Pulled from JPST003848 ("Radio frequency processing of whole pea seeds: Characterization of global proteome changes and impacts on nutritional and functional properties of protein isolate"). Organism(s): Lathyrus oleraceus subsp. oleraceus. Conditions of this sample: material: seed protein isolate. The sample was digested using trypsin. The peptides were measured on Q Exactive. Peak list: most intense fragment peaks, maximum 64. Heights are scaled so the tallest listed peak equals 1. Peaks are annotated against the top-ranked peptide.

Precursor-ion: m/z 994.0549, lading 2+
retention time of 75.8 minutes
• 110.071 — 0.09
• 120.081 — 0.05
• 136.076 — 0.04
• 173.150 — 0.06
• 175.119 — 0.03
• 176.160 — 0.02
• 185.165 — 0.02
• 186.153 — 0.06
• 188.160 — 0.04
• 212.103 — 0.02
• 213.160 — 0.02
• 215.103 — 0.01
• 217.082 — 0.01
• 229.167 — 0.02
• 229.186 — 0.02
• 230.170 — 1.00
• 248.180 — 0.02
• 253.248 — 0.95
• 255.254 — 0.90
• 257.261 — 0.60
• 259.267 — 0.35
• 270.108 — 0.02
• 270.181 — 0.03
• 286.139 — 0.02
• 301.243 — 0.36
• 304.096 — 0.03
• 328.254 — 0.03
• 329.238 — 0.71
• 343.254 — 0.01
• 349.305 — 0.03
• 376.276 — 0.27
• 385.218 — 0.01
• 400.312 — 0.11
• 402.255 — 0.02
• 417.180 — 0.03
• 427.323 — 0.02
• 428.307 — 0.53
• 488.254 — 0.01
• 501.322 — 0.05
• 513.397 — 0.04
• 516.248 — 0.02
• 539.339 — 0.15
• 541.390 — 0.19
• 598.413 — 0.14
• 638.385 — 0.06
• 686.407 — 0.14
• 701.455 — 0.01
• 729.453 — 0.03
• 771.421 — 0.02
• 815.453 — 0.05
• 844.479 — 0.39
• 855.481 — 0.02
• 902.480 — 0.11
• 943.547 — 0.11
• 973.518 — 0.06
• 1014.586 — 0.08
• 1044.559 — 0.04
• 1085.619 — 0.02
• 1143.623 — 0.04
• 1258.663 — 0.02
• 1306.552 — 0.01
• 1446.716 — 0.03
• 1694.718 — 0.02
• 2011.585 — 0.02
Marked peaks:
376.276  y1
539.339  y2
686.407  y3
815.453  y4
902.480  y5
973.518  y6
1044.559  y7
1143.623  y8
1446.716  y11
329.238  b1
428.307  b2
541.390  b3
598.413  b4
729.453  b5
844.479  b6
943.547  b7
1014.586  b8
1085.619  b9
301.243  a1
400.312  a2
513.397  a3
701.455  a5
185.165  internal VI-CO
213.160  internal VI
215.103  internal DV
217.082  internal SE
270.181  internal VIG
286.139  internal DVA
304.096  internal GMD
417.180  internal IGMD
120.081  imm(F)
136.076  imm(Y)
230.170  whole tag
Top candidate: (tmt)-VVIGMDVAASEFYK(tmt)
Confidence: 99%
Modifications: a TMT 6/10/11-plex tag on the N-terminus and a TMT 6/10/11-plex tag on K14
Elemental formula: C86[13C]8H149N17[15N]2O25S
Calculated mass: 1986.0902 Da
Precursor error: +2.5 ppm
Explained intensity: 58%
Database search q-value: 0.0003
Source protein: phosphopyruvate hydratase (KIW84_031434, A0A9D4XT24)
Order not shown by the fragments: none